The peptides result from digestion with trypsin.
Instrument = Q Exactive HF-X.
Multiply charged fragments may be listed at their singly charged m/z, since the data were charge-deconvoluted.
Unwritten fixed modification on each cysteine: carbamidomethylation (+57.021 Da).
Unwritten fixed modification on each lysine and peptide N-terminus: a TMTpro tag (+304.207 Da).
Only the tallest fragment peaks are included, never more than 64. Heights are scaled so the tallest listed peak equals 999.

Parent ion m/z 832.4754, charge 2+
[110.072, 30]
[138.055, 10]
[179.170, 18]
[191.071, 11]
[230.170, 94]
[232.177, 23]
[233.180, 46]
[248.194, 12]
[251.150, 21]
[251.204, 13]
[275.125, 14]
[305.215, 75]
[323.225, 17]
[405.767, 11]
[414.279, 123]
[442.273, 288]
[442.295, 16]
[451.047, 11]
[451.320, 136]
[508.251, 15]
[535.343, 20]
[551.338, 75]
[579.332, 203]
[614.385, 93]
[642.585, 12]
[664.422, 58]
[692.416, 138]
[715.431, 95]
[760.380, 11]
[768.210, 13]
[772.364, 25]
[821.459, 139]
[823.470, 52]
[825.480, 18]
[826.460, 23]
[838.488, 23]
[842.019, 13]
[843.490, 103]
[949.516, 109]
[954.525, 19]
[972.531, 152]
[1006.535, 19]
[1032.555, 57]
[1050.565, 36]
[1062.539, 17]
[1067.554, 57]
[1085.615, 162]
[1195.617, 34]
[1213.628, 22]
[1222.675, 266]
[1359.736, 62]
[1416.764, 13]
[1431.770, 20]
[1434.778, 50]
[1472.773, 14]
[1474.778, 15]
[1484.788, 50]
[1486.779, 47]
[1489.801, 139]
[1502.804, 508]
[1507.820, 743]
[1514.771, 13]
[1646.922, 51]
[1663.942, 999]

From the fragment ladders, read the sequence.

With m/z 832.4754 and charge 2+, the precursor has a neutral mass of 1662.936 Da.

Reading from the C-terminal end, the y series starts at water plus a proton (19.018):
y1 451.320: +432.302 = K(+304.21)
y2 614.385: +163.065 = Y
y3 715.431: +101.046 = T
y4 843.490: +128.059 = Q
y5 972.531: +129.041 = E
y6 1085.615: +113.084 = L/I
y7 1222.675: +137.060 = H
Last y ion to MH+: 441.27 = H with the terminal +304.21

Start at 1.007 (a proton) and follow the b series from the N-terminus:
b1 442.273: +441.266 = H with the terminal +304.21
b2 579.332: +137.059 = H
b3 692.416: +113.084 = L/I
b4 821.459: +129.043 = E
b5 949.516: +128.057 = Q
b6 1050.565: +101.049 = T
b7 1213.628: +163.063 = Y
Gap from the last b ion to MH+ - H2O: 432.30 = K(+304.21)

With a calculated mass of 1662.934 Da, HHLEQTYK is the matched peptide. The ladders do not distinguish L from I.

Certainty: confident, 99%
Interpreted peaks:
y1+	451.320
y2+	614.385
y3+	715.431
y4+	843.490
y5+	972.531
y6+	1085.615
y7+	1222.675
b1+	442.273
b2+	579.332
b3+	692.416
b4+	821.459
b5+	949.516
b6+	1050.565
b7+	1213.628
y4-H2O+	825.480
y4-NH3+	826.460
y5-H2O+	954.525
b6-H2O+	1032.555
b7-H2O+	1195.617
a1+	414.279
a2+	551.338
a3+	664.422
prec-H2O++	823.470
prec+	1663.942
internal HL	251.150
internal HLEQ	508.251
imm H	110.072
whole tag	305.215